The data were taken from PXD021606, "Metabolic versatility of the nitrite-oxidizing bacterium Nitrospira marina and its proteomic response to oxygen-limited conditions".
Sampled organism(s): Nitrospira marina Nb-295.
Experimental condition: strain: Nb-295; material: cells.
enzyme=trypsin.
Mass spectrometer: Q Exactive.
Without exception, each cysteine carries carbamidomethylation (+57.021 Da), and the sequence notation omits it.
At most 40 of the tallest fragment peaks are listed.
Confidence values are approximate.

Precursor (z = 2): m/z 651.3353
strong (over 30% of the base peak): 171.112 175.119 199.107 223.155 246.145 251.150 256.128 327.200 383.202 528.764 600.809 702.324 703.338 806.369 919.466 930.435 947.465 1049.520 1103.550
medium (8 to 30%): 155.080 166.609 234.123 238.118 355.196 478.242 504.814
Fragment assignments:
- 155.080: int. PG
- 171.112: a2
- 199.107: b2
- 223.155: int. LH-CO
- 238.118: b3-H2O
- 246.145: y2
- 251.150: int. LH
- 256.128: b3
- 327.200: a4
- 355.196: b4
- 383.202: y3
- 528.764: b10²⁺
- 600.809: y11²⁺
- 806.369: b8
- 919.466: b9
- 930.435: y8-NH3
- 947.465: y8
- 1103.550: y10
Plausible peptides:
1. TPGVGEHQLHIN: tentative, 50%
2. TPGVGEHQIHIN: tentative, 50%
The I/L forms fit the peaks equally well.
Precursor neutral mass: 1300.656 Da